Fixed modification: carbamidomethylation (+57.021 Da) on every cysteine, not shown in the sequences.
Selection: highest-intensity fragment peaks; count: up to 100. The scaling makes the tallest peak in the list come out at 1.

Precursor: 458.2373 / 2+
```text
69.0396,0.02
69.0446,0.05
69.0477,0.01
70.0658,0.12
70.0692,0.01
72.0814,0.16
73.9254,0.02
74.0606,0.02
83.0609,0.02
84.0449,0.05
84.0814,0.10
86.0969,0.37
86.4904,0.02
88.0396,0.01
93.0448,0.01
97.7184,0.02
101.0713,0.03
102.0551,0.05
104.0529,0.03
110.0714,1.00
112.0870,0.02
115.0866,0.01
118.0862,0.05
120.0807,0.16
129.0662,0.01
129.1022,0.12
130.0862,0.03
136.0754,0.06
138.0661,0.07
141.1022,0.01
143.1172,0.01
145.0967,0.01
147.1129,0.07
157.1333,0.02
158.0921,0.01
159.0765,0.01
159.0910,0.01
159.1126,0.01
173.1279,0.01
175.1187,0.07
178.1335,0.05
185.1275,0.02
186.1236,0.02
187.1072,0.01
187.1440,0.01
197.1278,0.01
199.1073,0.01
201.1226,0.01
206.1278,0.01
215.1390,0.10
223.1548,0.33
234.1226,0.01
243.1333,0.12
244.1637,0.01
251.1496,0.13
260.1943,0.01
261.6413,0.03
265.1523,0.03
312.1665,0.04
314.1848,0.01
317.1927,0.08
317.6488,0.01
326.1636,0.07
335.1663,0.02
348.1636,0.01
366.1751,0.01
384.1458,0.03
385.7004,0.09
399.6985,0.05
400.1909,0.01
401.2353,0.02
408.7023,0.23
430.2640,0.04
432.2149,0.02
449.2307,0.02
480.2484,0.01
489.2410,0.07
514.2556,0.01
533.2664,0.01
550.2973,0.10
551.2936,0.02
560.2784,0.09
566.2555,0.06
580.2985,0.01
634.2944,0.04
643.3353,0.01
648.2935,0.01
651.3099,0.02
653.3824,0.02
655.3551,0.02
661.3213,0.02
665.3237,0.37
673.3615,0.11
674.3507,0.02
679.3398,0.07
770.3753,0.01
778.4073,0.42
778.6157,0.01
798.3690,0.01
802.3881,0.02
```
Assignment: HIDREFV (prob. 98%)
Mods: none
Precursor error: -1.1 ppm
Matched intensity: 57%
Bond coverage: 6 of 6
Protein match: Ceruloplasmin (CP, P00450)
Residues: 212-218
Observed mass: 914.460 Da
Stretches of unproven order: none
Fragment annotation: 72.0814 -> imm(V), 84.0449 -> imm(E-H2O), 86.0969 -> imm(L/I), 88.0396 -> imm(D), 102.0551 -> imm(E), 110.0714 -> imm(H), 112.0870 -> imm(R-NH3), 118.0862 -> y1, 120.0807 -> imm(F), 223.1548 -> a2, 251.1496 -> b2, 261.6413 -> b4(2+), 265.1523 -> y2, 317.6488 -> b5-NH3(2+), 326.1636 -> b5(2+), 348.1636 -> b3-H2O, 366.1751 -> b3, 399.6985 -> b6(2+), 449.2307 -> precursor-H2O(2+), 533.2664 -> y4-NH3, 550.2973 -> y4, 634.2944 -> b5-NH3, 648.2935 -> y5-NH3, 651.3099 -> b5, 665.3237 -> y5, 778.4073 -> y6

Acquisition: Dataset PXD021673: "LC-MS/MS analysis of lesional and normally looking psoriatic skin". Sample species: Homo sapiens. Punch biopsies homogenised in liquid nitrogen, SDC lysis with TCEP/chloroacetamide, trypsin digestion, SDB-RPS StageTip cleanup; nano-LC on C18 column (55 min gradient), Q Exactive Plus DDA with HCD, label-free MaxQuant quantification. Proteins were digested with trypsin. Fragment ions were generated by HCD.